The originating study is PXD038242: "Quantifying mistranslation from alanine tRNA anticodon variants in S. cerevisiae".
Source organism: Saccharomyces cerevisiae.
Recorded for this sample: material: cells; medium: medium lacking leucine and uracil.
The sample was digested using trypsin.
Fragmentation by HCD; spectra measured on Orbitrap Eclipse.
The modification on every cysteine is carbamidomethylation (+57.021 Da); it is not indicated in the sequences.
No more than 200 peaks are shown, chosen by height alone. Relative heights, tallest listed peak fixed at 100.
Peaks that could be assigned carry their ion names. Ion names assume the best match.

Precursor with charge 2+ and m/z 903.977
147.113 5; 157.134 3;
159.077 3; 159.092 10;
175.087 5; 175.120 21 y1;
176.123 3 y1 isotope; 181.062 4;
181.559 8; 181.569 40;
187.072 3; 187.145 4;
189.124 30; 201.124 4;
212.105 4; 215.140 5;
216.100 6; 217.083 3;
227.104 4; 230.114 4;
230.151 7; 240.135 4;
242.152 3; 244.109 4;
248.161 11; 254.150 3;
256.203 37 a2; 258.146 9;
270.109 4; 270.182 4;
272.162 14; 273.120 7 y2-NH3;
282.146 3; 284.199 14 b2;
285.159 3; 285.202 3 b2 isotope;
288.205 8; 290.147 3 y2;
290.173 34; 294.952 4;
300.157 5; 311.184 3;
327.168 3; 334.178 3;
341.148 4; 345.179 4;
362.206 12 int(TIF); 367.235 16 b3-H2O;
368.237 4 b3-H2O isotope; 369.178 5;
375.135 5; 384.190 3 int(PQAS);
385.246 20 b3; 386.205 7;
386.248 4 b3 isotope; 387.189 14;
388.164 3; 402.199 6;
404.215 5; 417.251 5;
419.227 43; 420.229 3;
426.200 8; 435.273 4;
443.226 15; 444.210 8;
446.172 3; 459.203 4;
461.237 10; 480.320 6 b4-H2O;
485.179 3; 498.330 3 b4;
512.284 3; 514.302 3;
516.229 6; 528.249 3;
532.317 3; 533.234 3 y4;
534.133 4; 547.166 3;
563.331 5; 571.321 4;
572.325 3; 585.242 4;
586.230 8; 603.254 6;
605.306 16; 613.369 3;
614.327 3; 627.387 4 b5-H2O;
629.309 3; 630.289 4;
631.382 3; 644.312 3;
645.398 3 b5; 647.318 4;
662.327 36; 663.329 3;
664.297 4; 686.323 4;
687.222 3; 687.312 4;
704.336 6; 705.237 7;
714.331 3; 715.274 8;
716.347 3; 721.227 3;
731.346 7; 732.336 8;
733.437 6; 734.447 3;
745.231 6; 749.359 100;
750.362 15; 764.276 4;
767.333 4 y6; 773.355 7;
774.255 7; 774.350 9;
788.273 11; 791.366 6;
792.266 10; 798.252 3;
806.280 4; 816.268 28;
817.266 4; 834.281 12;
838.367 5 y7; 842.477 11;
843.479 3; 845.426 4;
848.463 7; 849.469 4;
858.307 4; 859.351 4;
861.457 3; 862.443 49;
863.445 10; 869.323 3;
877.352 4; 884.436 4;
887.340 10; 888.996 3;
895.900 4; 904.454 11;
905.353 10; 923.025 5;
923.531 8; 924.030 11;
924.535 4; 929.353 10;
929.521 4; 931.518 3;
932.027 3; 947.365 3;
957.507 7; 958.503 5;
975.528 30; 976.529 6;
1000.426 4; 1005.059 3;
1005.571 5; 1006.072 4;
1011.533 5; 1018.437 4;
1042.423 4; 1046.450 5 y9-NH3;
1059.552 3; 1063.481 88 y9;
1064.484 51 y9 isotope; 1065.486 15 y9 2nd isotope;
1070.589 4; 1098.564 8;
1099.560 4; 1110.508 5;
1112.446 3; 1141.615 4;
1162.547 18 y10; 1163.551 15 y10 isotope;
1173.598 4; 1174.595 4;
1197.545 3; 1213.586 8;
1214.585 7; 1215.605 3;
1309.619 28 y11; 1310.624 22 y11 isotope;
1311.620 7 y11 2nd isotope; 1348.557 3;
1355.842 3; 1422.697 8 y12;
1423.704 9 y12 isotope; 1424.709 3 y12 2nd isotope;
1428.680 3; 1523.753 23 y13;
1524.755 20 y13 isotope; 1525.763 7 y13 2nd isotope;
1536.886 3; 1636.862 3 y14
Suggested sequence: K[+42.0106]ITIFVPQASFNEDR
Certainty: very high, 99%
Mods: acetylation on K1
Matched intensity: 29%
Bonds covered: 11 of 14
From protein: FAS1 domain-containing protein YLR001C (YLR001C, Q07895)
Species: Saccharomyces cerevisiae
Order not fixed by the main ion series: P7-Q8, S10-F11, N12-E13